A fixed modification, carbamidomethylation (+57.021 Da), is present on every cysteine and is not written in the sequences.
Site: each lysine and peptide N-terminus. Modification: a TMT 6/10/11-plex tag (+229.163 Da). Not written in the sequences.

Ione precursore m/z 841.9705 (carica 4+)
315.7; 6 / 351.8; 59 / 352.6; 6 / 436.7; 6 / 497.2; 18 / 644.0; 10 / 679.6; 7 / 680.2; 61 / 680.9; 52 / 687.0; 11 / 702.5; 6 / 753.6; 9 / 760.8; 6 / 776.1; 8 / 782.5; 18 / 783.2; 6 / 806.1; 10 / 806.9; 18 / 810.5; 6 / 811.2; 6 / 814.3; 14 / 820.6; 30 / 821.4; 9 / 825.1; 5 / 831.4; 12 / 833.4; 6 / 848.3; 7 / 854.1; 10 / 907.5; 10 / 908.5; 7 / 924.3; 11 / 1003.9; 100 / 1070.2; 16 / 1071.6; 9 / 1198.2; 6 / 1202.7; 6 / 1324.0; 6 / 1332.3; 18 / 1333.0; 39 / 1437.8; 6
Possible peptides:
#1 KDPATTTADPKDEAESITPIVPGAPR | 90%
PTMs: only the fixed ones
Molecular formula: C139[13C]12H249N34[15N]3O48
Matched intensity: 51%
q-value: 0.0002
Observed mass: 3363.853 Da
Stretches of unproven order: K1-D2, P3-D9, P10-K11, D12-E13, A14-E15, S16-I17, P19-V21, P22-R26
Matched peaks: 351.8 b2 2+ | 497.2 y5 | 680.2 b9 2+ | 687.0 b13 3+ | 702.5 b2 | 753.6 b15 3+ | 776.1 y15 2+ | 782.5 b3-NH3 or b16 3+ | 854.1 b18 3+ | 907.5 y9 | 908.5 y9 iso1 | 1003.9 y17 2+ | 1332.3 y24 2+

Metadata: Sample organism: Paratrimastix pyriformis. Experimental condition: material: cells; tmt channels: differential centrifugation subcellular fractions (LOPIT). The digestion used trypsin. Instrument: Orbitrap Fusion, CID. Low-resolution MS/MS; allow 0.5 m/z on fragment masses.